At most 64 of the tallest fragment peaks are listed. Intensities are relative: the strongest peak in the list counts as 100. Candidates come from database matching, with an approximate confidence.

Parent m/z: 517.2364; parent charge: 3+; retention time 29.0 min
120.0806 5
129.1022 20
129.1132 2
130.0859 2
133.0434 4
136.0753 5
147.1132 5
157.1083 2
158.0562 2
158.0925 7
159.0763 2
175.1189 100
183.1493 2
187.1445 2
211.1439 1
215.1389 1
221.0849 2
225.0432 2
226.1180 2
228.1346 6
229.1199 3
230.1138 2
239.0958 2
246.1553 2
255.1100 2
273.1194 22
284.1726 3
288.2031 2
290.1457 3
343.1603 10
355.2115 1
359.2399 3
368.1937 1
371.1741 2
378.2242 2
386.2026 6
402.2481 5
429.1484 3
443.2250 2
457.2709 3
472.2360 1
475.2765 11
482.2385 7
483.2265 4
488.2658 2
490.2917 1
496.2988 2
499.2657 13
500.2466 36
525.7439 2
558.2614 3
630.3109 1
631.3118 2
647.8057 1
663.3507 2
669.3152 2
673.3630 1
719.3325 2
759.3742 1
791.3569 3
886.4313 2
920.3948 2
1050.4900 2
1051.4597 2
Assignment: KC(+57.02)PLMEC(+57.02)EFAHK (confidence 0.90)
Mods: carbamidomethylation on C2 and carbamidomethylation on C7
Cleavages seen: 7 of 11
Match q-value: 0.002
Residues the ladder does not order: K1-L4, E8-F9
Interpreted peaks:
120.0806 → Imm-F
129.1022 → y(1)-H2O
130.0859 → y(1)-NH3
133.0434 → Imm-C(cam)
147.1132 → y(1)
284.1726 → y(2)
355.2115 → y(3)
371.1741 → b(6)-H2O^2
482.2385 → b(4)-NH3
499.2657 → b(4)
630.3109 → b(5)
631.3118 → y(5)
791.3569 → y(6)
920.3948 → y(7)

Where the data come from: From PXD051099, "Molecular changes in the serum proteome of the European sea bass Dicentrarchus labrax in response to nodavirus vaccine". Organism of origin: Dicentrarchus labrax. Serum proteins run briefly into SDS-PAGE, excised as a single band, trypsin digested; peptides separated by reverse-phase nanoLC (Vanquish Neo) and analysed label-free on an Orbitrap Exploris 480. Sample details: material: blood serum. Peptides were generated by digestion with trypsin. Instrument: Orbitrap Exploris 480.